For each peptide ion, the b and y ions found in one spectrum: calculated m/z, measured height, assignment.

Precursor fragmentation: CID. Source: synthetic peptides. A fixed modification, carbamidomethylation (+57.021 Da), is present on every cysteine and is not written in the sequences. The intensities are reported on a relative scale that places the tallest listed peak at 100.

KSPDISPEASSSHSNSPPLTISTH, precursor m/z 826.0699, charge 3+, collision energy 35
[
257.124(2) [y2+]
344.156(9) [y3+]
428.214(5) [b4+]
433.243(2) [y8++]
457.241(5) [y4+]
541.298(5) [b5+]
558.288(9) [y5+]
593.783(1) [b12++]
628.330(5) [b6+]
645.826(4) [y12++]
662.312(10) [b13++]
671.372(3) [y6+]
689.341(4) [y13++]
705.828(17) [b14++]
732.857(4) [y14++]
762.850(15) [b15++]
768.425(9) [y7+]
776.374(5) [y15++]
806.366(26) [b16++]
811.892(5) [y16++]
854.425(6) [b8+]
865.478(45) [y8+]
876.413(2) [y17++]
903.419(3) [b18++]
925.463(53) [b9+]
952.510(13) [y9+]
959.961(19) [b19++]
968.456(52) [y19++]
1010.485(10) [b20++]
1012.495(3) [b10+]
1024.998(35) [y20++]
1066.553(22) [y10+]
1082.511(11) [y21++]
1099.527(3) [b11+]
1110.543(12) [b22++]
1131.038(100) [y22++]
1153.585(29) [y11+]
1161.066(24) [b23++]
1174.554(43) [y23++]
1186.559(5) [b12+]
1290.644(2) [y12+]
1323.618(1) [b13+]
1377.676(1) [y13+]
1611.724(1) [b16+]
]

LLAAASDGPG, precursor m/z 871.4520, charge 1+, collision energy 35
[
298.213(2) [b3+]
345.140(3) [y4+]
369.250(5) [b4+]
432.173(10) [y5+]
440.287(13) [b5+]
503.210(11) [y6+]
527.319(8) [b6+]
574.247(14) [y7+]
642.346(51) [b7+]
645.284(19) [y8+]
699.367(100) [b8+]
758.368(7) [y9+]
796.420(61) [b9+]
]

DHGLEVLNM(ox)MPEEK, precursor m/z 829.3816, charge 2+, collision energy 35
[
253.093(22) [b2+]
276.155(12) [y2+]
310.115(19) [b3+]
405.198(6) [y3+]
423.199(19) [b4+]
439.722(1) [b8++]
447.688(2) [y7++]
502.251(100) [y4+]
504.230(3) [y8++]
513.240(3) [b9++]
552.241(36) [b5+]
553.765(11) [y9++]
618.286(1) [y10++]
627.286(1) [b11++]
633.291(48) [y5+]
651.310(66) [b6+]
674.828(15) [y11++]
691.808(2) [b12++]
703.339(5) [y12++]
756.329(8) [b13++]
764.394(67) [b7+]
771.868(69) [y13++]
780.327(54) [y6+]
878.437(20) [b8+]
894.370(77) [y7+]
1007.454(89) [y8+]
1025.472(37) [b9+]
1106.522(61) [y9+]
1156.513(98) [b10+]
1235.565(58) [y10+]
1253.565(3) [b11+]
1348.649(12) [y11+]
1382.608(18) [b12+]
1405.670(84) [y12+]
1511.651(20) [b13+]
]

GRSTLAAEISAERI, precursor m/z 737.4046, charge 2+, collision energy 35
[
288.203(14) [y2+]
575.315(29) [y5+]
586.331(7) [b6+]
657.368(21) [b7+]
671.857(100) [b13++]
688.399(64) [y6+]
786.410(71) [b8+]
817.441(21) [y7+]
888.479(36) [y8+]
899.495(29) [b9+]
959.516(43) [y9+]
986.527(14) [b10+]
1057.564(14) [b11+]
1072.600(14) [y10+]
1173.647(21) [y11+]
1186.606(43) [b12+]
1260.679(36) [y12+]
]

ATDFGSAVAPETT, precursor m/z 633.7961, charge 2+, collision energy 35
[
221.113(1) [y2+]
435.187(2) [b4+]
447.209(62) [y4+]
492.209(2) [b5+]
518.246(96) [y5+]
579.241(11) [b6+]
617.314(7) [y6+]
650.278(4) [b7+]
688.351(13) [y7+]
749.346(100) [b8+]
775.383(2) [y8+]
820.384(60) [b9+]
832.405(3) [y9+]
1046.479(5) [b11+]
1147.527(3) [b12+]
]

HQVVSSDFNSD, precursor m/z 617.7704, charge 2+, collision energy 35
[
221.077(9) [y2+]
266.125(2) [b2+]
335.120(7) [y3+]
365.193(8) [b3+]
450.714(3) [b8++]
464.262(46) [b4+]
482.188(6) [y4+]
507.736(7) [b9++]
551.294(100) [b5+]
597.215(5) [y5+]
638.326(10) [b6+]
684.247(7) [y6+]
753.353(21) [b7+]
771.279(28) [y7+]
870.348(8) [y8+]
900.421(25) [b8+]
1014.464(30) [b9+]
]

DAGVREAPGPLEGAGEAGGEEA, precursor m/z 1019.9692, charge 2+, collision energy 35
[
462.183(4) [y5+]
499.262(4) [b5+]
533.220(7) [y6+]
628.305(14) [b6+]
662.263(2) [y7+]
699.342(100) [b7+]
719.284(11) [y8+]
753.863(1) [b16++]
789.381(4) [b17++]
790.321(4) [y9+]
796.395(5) [b8+]
817.892(5) [b18++]
846.403(3) [b19++]
847.343(27) [y10+]
848.892(11) [y18++]
853.416(12) [b9+]
898.427(2) [y19++]
910.924(24) [b20++]
926.937(18) [y20++]
962.456(6) [y21++]
975.445(42) [b21++]
976.385(13) [y11+]
1063.553(16) [b11+]
1186.522(9) [y13+]
1192.596(38) [b12+]
1243.544(5) [y14+]
1249.617(6) [b13+]
1320.654(26) [b14+]
1340.596(98) [y15+]
1377.676(5) [b15+]
1411.634(9) [y16+]
1506.718(16) [b16+]
1540.676(3) [y17+]
1577.755(15) [b17+]
1634.777(3) [b18+]
1691.798(2) [b19+]
1696.777(3) [y18+]
]

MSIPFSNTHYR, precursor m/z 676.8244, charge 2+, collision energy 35
[
332.164(2) [b3+]
338.182(2) [y2+]
462.720(1) [y7++]
475.241(2) [y3+]
511.246(100) [y8++]
567.788(18) [y9++]
576.285(3) [b5+]
611.304(2) [y10++]
690.332(3) [y5+]
777.364(8) [y6+]
924.432(4) [y7+]
1015.467(2) [b9+]
1021.485(56) [y8+]
1178.530(1) [b10+]
]

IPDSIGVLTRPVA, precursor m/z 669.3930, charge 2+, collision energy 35
[
211.144(1) [b2+]
286.176(10) [y3+]
326.171(4) [b3+]
413.203(11) [b4+]
442.277(17) [y4+]
526.287(17) [b5+]
543.325(32) [y5+]
575.335(10) [b11++]
583.309(9) [b6+]
612.851(45) [y12++]
624.869(34) [b12++]
656.409(38) [y6+]
682.377(10) [b7+]
755.477(18) [y7+]
795.461(12) [b8+]
812.499(100) [y8+]
896.509(4) [b9+]
925.583(15) [y9+]
1012.615(13) [y10+]
1052.610(28) [b10+]
1127.642(15) [y11+]
1149.663(2) [b11+]
1224.695(6) [y12+]
]

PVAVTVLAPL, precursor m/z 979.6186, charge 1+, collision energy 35
[
367.234(9) [b4+]
468.282(3) [b5+]
567.350(8) [b6+]
613.392(1) [y6+]
680.434(24) [b7+]
751.471(100) [b8+]
848.524(5) [b9+]
]

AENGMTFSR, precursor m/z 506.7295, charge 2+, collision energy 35
[
175.119(11) [y1+]
201.087(30) [b2+]
262.151(11) [y2+]
315.130(8) [b3+]
321.157(1) [y5++]
372.151(8) [b4+]
406.690(27) [y7++]
409.219(25) [y3+]
471.211(10) [y8++]
510.267(12) [y4+]
604.240(8) [b6+]
641.308(20) [y5+]
698.329(31) [y6+]
751.308(5) [b7+]
812.372(100) [y7+]
838.340(7) [b8+]
]

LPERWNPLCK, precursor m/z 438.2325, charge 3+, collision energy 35
[
211.144(2) [b2+]
259.144(3) [y4++]
307.143(1) [y2+]
398.709(7) [b6++]
420.228(1) [y3+]
487.255(2) [y7++]
517.280(8) [y4+]
551.777(15) [y8++]
600.303(100) [y9++]
631.323(1) [y5+]
]

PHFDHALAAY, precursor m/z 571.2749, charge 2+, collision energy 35
[
182.081(4) [y1+]
235.119(4) [b2+]
253.118(6) [y2+]
324.155(3) [y3+]
353.159(2) [b6++]
409.701(8) [b7++]
437.239(2) [y4+]
445.219(47) [b8++]
480.738(100) [b9++]
497.214(2) [b4+]
508.277(2) [y5+]
522.749(3) [y9++]
634.273(3) [b5+]
645.336(2) [y6+]
705.310(5) [b6+]
760.362(2) [y7+]
818.394(14) [b7+]
889.432(12) [b8+]
907.431(7) [y8+]
960.469(7) [b9+]
]